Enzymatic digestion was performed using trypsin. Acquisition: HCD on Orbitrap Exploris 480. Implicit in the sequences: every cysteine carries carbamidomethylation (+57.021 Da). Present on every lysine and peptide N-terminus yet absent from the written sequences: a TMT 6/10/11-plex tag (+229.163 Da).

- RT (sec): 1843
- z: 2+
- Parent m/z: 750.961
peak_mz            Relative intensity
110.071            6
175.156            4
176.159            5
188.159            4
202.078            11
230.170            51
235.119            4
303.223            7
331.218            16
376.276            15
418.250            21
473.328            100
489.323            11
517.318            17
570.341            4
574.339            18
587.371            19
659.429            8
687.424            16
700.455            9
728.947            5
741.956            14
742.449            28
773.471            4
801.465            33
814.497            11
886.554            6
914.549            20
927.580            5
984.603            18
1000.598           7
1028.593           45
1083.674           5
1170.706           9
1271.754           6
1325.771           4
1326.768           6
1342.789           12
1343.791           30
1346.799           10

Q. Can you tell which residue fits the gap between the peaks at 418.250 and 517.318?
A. The two peaks differ by 99.068; this matches valine (V), residue mass 99.068.

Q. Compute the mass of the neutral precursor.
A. Mass (neutral) 1499.907 Da, computed as (m/z − 1.00728) × 2.

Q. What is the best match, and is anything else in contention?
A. TSVGLNLNPK
Est. probability: 99%
Other contenders: none

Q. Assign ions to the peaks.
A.
230.170	whole tag
303.223	a1
331.218	b1
376.276	y1
418.250	b2
473.328	y2
489.323	a3
517.318	b3
570.341	y3-17
574.339	b4
587.371	y3
659.429	a5
687.424	b5
700.455	y4
741.956	precursor-18^2
742.449	precursor-17^2
773.471	a6
801.465	b6
814.497	y5
886.554	a7
914.549	b7
927.580	y6
984.603	y7
1000.598	a8
1028.593	b8
1083.674	y8
1170.706	y9

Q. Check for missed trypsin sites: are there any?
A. The peptide contains none.

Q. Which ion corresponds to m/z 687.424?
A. It is b5 at m/z 687.424: the first 5 residues (TSVGL), charge 1+.